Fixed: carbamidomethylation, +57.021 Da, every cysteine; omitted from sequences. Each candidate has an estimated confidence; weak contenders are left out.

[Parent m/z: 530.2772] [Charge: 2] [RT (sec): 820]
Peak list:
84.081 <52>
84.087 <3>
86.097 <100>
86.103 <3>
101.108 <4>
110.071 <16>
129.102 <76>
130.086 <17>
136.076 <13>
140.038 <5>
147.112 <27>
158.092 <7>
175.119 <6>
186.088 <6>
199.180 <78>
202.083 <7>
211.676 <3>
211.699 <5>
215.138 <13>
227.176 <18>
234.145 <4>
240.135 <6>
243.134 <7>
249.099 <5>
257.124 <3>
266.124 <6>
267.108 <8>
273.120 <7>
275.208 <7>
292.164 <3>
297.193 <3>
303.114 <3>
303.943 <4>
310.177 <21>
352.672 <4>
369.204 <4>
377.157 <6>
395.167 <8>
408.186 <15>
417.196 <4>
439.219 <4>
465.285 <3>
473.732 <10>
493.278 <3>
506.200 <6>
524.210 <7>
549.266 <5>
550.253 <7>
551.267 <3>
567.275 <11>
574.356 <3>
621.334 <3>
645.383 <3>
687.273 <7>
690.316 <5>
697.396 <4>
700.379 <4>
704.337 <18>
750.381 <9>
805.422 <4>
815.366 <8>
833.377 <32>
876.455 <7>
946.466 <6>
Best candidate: LIEHQEYK (0.99)
Mods: none
Elemental formula: C48H74N12O15
Calculated mass: 1058.5397 Da
Share of listed intensity explained: 83%
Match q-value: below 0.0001
Neutral mass: 1058.540 Da
Order taken from the database: none
Peaks accounted for: y1 at 147.11 | y2 at 310.18 | y3 at 439.22 | y4 at 567.28 | y5 at 704.34 | y5++ at 352.67 | y6 at 833.38 | y6++ at 417.20 | y7 at 946.47 | y7++ at 473.73 | b2 at 227.18 | b4 at 493.28 | b5 at 621.33 | b6 at 750.38 | y1-H2O at 129.10 | y1-NH3 at 130.09 | y2-H2O at 292.16 | y4-H2O at 549.27 | y4-NH3 at 550.25 | y6-H2O at 815.37 | y6-H2O++ at 408.19 | a2 at 199.18 | a4 at 465.29 | internal-IE-CO at 215.14 | internal-IE at 243.13 | internal-EH-H2O at 249.10 | internal-HQ at 266.12 | internal-EH at 267.11 | internal-EHQ-H2O at 377.16 | internal-EHQ at 395.17 | internal-EHQE at 524.21 | immonium K-NH3 at 84.08 | immonium L/I at 86.10 | immonium K at 101.11 | immonium H at 110.07 | immonium Y at 136.08

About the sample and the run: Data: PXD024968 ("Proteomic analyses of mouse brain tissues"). Sampled organism(s): Mus musculus. The sample was digested using trypsin. The instrument was Q Exactive HF, and the fragmentation method was HCD.